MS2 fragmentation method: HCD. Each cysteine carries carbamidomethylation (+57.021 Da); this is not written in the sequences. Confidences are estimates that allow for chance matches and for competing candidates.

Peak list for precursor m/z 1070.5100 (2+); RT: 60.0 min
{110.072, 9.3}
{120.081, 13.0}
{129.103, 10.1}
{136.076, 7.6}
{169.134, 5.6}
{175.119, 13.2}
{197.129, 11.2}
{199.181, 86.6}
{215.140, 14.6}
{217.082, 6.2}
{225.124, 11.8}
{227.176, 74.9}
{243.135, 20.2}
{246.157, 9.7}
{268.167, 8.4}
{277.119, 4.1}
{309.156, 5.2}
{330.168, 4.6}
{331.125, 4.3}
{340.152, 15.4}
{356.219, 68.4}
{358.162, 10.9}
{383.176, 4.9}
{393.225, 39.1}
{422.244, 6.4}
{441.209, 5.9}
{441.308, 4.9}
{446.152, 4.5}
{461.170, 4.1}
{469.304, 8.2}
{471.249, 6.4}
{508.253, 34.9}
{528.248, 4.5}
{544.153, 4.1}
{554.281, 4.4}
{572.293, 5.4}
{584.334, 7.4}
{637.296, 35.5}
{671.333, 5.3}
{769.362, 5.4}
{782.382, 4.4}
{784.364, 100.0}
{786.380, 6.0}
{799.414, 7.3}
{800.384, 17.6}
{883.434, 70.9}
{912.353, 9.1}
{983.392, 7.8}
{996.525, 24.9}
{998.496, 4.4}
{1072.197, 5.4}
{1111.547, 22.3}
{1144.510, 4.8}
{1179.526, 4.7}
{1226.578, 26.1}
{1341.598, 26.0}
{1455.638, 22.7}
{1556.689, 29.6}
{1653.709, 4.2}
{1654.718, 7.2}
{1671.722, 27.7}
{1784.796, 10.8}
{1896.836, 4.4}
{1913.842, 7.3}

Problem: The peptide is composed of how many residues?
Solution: 18 residues.

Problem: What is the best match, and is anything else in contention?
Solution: LIELDTNDDDIVFEDFAR [99%]

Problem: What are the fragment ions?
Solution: 784.364 (y(6)+); 199.181 (a(2)+); 227.176 (b(2)+); 883.434 (y(7)+); 356.219 (b(3)+); 393.225 (y(3)+); 637.296 (y(5)+); 508.253 (y(4)+); 1556.689 (y(13)+); 1671.722 (y(14)+); 1226.578 (y(10)+); 1341.598 (y(11)+); 996.525 (y(8)+); 1455.638 (y(12)+); 1111.547 (y(9)+); 243.135 (internal-IE); 340.152 (internal-ELD-H2O); 215.140 (internal-IE-CO); 175.119 (y(1)+); 120.081 (Imm-F); 225.124 (internal-IE-H2O); 358.162 (internal-ELD); 1784.796 (y(15)+); 246.157 (y(2)+); 469.304 (b(4)+); 584.334 (b(5)+); 799.414 (b(7)+); 1913.842 (y(16)+); 1654.718 (y(14)-H2O+ isotope); 471.249 (internal-IELD); 217.082 (internal-DT); 441.308 (a(4)+); 1144.510 (b(10)+); 330.168 (internal-LDT); 446.152 (internal-DTND); 1896.836 (y(16)-NH3+); 331.125 (internal-DTN); 1653.709 (y(14)-H2O+); 277.119 (internal-FE)

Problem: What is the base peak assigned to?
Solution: m/z 784.364 is labelled y(6)+, which refers to the last 6 residues (FEDFAR), charge 1+.